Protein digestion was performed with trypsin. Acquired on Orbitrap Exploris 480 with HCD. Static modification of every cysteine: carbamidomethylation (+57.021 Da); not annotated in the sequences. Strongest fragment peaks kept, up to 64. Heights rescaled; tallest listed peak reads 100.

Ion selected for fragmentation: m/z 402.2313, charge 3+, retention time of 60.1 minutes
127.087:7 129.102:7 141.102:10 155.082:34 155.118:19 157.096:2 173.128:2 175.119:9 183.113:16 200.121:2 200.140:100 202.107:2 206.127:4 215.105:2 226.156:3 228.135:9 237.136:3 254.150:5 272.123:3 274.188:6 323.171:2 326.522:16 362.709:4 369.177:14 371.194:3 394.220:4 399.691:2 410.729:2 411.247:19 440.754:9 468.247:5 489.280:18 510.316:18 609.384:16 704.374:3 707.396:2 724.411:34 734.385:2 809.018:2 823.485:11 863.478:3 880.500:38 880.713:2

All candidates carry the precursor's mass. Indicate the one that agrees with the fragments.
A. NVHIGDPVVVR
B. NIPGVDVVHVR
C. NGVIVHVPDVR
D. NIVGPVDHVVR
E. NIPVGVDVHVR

NIPGVDVVHVR, choice B. Per candidate, the matched b and y ions number 2 for A, 13 for B, 2 for C, 7 for D and 11 for E.

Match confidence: almost certain, 99%
Labelled peaks: 127.087: int PG-CO | 129.102: int GV-CO | 155.082: int PG | 157.096: int GV | 175.119: y1 | 200.140: a2 | 206.127: y3²⁺ | 228.135: b2 | 237.136: int VH | 254.150: int PGV | 272.123: int GVD | 274.188: y2 | 326.522: y9³⁺ | 362.709: y6²⁺ | 369.177: int PGVD | 371.194: int GVDV | 394.220: y3-NH3 | 411.247: y3 | 440.754: y8²⁺ | 468.247: int PGVDV | 489.280: y9²⁺ | 510.316: y4 | 609.384: y5 | 724.411: y6 | 823.485: y7 | 863.478: y8-NH3 | 880.500: y8